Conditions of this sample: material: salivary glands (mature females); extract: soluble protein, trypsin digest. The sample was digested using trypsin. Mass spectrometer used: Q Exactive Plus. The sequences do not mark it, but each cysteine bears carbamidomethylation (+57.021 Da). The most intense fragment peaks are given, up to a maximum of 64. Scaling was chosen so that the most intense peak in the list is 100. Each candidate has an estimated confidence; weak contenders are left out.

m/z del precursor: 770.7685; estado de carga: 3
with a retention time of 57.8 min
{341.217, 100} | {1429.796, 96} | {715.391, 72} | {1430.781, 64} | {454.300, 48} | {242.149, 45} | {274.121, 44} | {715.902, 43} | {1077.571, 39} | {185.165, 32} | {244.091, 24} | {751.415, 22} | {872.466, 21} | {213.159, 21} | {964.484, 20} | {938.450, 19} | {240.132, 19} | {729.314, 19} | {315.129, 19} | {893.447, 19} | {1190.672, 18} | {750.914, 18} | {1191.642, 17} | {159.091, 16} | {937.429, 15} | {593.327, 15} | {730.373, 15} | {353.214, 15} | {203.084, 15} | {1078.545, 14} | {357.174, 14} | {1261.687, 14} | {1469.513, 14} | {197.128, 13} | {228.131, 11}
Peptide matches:
  VLQIINEAPAALLAYHIGFEK | 99%
Mods: none
Chemical formula: C109H172N26O29
Intensity explained: 56%
Cleavages seen: 10 of 20
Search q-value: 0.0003
Stretches of unproven order: V1-L2, I5-E7, P9-A10, A11-L12, Y15-H16, I17-K21
What each peak is: 593.327 = y5; 893.447 = y7; 964.484 = y8; 1077.571 = y9; 1261.687 = y11; 715.391 = y13++; 750.914 = y14++; 213.159 = b2; 341.217 = b3; 454.300 = b4; 185.165 = a2; 228.131 = int. IN; 240.132 = int. APA; 242.149 = int. LQ; 244.091 = int. NE; 315.129 = int. NEA; 353.214 = int. PAAL; 357.174 = int. INE; 751.415 = y14++ iso1